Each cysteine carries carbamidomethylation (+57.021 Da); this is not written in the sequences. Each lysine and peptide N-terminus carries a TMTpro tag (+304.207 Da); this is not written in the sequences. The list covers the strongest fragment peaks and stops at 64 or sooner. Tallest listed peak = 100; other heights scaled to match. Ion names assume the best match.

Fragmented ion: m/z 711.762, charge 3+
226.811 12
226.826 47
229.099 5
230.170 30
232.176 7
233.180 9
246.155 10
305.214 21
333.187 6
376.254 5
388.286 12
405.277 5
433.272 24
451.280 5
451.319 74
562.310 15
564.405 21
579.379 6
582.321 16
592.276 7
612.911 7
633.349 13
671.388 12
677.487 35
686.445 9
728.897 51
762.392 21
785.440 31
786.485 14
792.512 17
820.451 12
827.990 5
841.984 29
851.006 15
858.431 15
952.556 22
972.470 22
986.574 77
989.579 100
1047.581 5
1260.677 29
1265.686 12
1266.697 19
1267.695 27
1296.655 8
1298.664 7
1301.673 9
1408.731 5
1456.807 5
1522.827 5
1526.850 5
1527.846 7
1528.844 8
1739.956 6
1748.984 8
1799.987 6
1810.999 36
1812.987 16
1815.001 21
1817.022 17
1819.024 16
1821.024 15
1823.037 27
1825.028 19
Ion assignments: [(451.319, "y1"), (564.405, "y2"), (677.487, "y3"), (792.512, "y4"), (612.911, "y5++"), (686.445, "y6++"), (786.485, "y8++"), (851.006, "y9++"), (433.272, "b1"), (562.310, "b2"), (633.349, "b3"), (762.392, "b4"), (671.388, "b6++"), (728.897, "b7++"), (785.440, "b8++"), (841.984, "b9++"), (405.277, "a1"), (305.214, "cleaved tag")]
Sequence: QEAEFKDLIK - 99%
Elemental formula: C79[13C]21H164N16[15N]6O27; Calculated mass: 2132.2663 Da; Share of listed intensity explained: 35%; Cleavages seen: 9 of 9; Source protein: Glutamine-dependent NAD(+) synthetase (nadE, Q6MGT5); Residues: 62-71; Organism: Bdellovibrio bacteriovorus; Observed mass: 2132.264 Da; Order not shown by the fragments: none

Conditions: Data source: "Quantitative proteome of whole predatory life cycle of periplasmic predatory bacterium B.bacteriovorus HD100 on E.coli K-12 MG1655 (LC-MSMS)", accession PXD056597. Source species: Bdellovibrio bacteriovorus HD100. Proteolysis was carried out with trypsin. Instrument of acquisition: Orbitrap Fusion Lumos.